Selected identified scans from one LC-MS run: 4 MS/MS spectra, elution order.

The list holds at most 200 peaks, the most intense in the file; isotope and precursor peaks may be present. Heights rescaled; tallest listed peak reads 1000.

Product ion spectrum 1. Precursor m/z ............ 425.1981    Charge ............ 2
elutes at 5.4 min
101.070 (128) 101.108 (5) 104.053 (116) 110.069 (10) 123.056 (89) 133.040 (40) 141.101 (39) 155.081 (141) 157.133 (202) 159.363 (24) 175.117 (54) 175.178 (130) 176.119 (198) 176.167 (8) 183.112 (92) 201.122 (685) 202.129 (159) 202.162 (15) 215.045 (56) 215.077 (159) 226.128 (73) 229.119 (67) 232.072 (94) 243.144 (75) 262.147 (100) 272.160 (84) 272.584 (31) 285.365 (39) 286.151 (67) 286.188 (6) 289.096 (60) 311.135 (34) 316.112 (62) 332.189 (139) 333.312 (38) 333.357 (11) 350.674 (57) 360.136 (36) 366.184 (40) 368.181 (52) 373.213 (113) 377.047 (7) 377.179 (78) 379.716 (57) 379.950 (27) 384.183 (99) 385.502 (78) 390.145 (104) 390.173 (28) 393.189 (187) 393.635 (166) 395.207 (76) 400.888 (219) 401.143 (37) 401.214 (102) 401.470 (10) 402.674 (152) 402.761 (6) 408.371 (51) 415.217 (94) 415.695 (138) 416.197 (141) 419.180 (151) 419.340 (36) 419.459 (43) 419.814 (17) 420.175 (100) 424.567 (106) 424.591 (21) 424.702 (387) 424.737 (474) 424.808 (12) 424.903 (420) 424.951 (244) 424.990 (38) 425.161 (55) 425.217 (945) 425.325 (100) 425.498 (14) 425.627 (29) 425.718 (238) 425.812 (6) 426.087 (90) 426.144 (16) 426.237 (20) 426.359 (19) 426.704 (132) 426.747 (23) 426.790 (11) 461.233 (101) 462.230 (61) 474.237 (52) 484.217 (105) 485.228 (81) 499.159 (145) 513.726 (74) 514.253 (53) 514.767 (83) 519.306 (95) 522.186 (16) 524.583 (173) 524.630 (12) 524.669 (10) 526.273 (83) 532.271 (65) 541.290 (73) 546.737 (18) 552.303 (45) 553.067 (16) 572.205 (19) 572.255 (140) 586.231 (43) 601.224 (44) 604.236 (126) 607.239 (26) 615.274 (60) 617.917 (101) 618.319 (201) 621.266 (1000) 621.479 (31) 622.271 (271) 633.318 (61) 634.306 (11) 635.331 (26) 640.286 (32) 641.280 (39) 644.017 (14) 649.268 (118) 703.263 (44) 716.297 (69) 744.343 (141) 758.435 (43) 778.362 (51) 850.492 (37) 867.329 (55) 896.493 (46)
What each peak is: y5 (618.319), precursor-H2O++ (416.197), Imm-Q (101.070), y2 (262.147), b2 (232.072), y3 (377.179), y1 (175.117), y6 (778.362), b3 (360.136)
Peptide call: AC(cam)QLDSR [strong]

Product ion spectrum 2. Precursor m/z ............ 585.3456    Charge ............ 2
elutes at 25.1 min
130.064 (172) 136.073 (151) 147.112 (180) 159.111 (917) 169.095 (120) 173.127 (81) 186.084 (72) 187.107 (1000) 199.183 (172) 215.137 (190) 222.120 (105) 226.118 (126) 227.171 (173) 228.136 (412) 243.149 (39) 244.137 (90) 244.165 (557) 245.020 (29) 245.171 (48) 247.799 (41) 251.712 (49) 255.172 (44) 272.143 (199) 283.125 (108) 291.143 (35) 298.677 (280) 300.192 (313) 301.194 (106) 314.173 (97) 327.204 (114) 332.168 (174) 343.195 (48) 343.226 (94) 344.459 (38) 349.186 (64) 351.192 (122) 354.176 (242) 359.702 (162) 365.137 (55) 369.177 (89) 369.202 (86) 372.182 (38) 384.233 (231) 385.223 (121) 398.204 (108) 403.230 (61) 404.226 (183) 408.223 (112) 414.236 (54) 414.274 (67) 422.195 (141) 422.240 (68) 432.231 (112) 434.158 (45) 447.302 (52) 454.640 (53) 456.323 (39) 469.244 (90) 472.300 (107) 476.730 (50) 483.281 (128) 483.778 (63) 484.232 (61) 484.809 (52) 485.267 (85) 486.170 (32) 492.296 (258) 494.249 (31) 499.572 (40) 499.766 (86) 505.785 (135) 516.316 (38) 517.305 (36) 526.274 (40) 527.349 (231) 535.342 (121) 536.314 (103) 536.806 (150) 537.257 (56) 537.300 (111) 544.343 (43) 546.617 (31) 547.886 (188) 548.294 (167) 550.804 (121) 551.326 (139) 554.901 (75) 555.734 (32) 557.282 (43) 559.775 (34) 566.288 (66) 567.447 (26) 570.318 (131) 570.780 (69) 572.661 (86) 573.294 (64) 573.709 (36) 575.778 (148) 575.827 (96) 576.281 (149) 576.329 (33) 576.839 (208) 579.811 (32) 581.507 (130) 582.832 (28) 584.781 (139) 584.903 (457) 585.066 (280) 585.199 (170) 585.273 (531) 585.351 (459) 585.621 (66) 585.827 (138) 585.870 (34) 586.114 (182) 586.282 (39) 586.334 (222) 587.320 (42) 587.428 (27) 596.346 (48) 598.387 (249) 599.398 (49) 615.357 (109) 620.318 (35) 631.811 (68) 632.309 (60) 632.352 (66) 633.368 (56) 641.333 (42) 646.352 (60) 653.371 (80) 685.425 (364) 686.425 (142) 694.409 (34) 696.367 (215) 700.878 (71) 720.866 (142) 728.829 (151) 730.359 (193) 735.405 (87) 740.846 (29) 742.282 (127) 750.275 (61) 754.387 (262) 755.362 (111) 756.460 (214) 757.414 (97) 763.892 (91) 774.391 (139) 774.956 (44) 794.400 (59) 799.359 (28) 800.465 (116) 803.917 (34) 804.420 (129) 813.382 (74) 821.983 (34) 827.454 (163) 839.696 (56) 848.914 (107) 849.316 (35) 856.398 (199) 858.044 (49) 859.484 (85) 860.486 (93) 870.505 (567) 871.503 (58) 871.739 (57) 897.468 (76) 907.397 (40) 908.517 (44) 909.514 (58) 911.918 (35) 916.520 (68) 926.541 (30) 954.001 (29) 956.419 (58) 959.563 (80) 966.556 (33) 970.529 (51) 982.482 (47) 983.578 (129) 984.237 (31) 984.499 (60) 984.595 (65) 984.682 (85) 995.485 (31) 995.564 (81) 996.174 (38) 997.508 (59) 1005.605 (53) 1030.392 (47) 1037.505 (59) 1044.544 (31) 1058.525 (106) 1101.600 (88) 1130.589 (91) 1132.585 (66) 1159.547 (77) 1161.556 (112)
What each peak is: b2 (187.107), a2 (159.111), y9 (870.505), y2 (244.165), y7 (685.425), b3 (300.192), y10++ (492.296), y6 (598.387), y5 (527.349), b8-H2O (696.367), y8 (756.460), precursor-NH3++ (576.839), y1 (147.112), b9 (827.454), y7 iso1 (686.425), y10 (983.578), y10-H2O++ (483.281), b2-H2O (169.095), internal VIN (327.204), b3 iso1 (301.194), y3 (343.226), b5 (485.267), y9 iso1 (871.503), b10-NH3 (909.514), b4 (414.236), internal SAAI (343.195), b10-H2O (908.517), y4 (456.323), y10-NH3 (966.556), b10 (926.541)
Peptide call: SVINASAAIVPK [very strong]

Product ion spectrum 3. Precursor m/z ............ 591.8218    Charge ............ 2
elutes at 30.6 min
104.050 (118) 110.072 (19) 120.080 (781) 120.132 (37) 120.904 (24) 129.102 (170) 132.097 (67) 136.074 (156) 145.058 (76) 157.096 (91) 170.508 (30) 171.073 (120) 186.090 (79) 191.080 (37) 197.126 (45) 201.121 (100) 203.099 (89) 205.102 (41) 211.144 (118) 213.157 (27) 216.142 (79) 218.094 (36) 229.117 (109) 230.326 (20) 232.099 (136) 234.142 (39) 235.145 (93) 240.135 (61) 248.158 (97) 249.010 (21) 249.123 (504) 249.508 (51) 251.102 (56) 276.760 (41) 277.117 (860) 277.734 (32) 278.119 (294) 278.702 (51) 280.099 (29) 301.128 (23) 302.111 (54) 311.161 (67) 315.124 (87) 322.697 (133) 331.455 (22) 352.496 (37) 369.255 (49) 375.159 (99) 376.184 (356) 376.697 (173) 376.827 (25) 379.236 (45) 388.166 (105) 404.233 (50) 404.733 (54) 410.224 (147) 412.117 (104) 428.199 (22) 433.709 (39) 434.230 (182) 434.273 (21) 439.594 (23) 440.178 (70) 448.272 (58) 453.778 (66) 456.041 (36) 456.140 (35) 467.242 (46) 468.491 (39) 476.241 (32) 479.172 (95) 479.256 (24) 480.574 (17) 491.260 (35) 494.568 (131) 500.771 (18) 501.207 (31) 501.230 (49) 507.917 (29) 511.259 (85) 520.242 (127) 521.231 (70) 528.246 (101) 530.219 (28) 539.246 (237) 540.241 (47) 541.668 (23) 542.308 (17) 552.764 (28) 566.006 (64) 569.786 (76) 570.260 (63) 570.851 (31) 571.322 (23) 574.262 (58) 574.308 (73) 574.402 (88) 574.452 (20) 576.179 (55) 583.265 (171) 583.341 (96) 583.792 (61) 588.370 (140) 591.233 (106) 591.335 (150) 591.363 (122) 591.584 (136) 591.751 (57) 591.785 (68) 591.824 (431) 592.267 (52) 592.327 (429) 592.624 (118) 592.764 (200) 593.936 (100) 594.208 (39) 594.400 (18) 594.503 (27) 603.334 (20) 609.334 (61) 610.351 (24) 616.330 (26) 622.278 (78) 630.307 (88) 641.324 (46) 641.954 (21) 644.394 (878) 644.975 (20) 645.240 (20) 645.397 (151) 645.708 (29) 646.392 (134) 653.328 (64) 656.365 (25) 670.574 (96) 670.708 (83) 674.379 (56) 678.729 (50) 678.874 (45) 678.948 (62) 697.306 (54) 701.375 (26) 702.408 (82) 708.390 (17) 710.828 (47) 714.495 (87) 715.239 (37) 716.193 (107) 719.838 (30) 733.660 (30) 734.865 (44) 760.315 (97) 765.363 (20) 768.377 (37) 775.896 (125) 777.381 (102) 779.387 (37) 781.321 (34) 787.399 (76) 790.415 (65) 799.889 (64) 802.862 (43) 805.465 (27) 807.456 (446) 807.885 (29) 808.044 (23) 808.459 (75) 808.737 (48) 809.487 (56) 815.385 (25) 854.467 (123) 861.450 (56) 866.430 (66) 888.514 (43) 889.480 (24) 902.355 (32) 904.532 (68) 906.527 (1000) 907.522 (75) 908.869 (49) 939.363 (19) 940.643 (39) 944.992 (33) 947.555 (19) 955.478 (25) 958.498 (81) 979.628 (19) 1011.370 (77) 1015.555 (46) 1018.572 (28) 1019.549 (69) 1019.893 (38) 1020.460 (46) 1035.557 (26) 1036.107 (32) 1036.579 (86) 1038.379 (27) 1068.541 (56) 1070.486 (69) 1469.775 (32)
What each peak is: y8 (906.527), y6 (644.394), b2 (277.117), Imm-F (120.080), a2 (249.123), y7 (807.456), precursor++ (591.824), precursor++ iso1 (592.327), b3 (376.184), b2 iso1 (278.119), b4 (539.246), y1-H2O (129.102), Imm-Y (136.074), y6 iso1 (645.397), y6++ (322.697), internal EV (229.117), internal SL (201.121), y2 (248.158), y7 iso1 (808.459), y8 iso1 (907.522), b4-H2O (521.231), y4 (448.272), y7++ (404.233), internal PV (197.126), y8-H2O (888.514), y9 (1035.557)
Peptide call: FEVYPVSLTK [very strong]

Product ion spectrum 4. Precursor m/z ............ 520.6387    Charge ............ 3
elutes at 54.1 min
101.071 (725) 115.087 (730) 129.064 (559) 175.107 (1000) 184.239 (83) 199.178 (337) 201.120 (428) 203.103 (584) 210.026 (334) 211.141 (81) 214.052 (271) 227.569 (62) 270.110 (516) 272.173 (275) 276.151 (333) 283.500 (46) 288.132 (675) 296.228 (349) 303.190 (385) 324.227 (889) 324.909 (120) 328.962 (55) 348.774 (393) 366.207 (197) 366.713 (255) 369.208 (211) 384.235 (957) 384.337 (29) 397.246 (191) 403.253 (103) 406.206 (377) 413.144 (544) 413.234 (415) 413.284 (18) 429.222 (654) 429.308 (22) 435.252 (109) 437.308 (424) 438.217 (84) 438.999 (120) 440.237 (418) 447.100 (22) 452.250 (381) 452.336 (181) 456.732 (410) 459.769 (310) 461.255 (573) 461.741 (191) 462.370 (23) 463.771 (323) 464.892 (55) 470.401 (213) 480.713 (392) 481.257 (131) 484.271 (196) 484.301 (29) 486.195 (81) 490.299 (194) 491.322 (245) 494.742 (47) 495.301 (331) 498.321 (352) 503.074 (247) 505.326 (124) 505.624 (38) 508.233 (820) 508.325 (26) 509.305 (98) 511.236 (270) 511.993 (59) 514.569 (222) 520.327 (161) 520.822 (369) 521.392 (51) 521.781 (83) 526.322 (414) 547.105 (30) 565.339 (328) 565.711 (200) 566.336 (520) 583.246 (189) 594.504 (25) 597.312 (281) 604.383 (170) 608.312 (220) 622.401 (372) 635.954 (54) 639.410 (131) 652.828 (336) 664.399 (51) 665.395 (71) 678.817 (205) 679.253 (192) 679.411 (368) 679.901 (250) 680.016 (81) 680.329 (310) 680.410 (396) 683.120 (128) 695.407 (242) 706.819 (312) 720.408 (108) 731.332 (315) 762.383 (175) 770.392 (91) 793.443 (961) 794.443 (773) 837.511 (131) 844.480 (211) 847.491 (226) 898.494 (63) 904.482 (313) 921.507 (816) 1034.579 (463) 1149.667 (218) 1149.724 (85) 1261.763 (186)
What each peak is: a2 (175.107), y7 (793.443), internal PLI (324.227), y8 (921.507), y7 iso1 (794.443), Imm-Q (101.071), b2 (203.103), y8++ (461.255), y9 (1034.579), b4 (413.234), b5 (526.322), y8-H2O++ (452.250), y12++ (679.411), y5 (565.339), y8-NH3 (904.482), b6 (639.410), y6 (664.399)
Peptide call: TTPLILQEVASFLK [very strong]

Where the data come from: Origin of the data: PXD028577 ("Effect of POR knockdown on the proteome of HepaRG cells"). The sample was taken from Homo sapiens. Sample details: strain: HepaRG; material: differentiated HepaRG cells; genotype: vector control. Digestion of the proteins employed trypsin. The mass spectrometer used for acquisition was 6550 iFunnel Q-TOF LC/MS.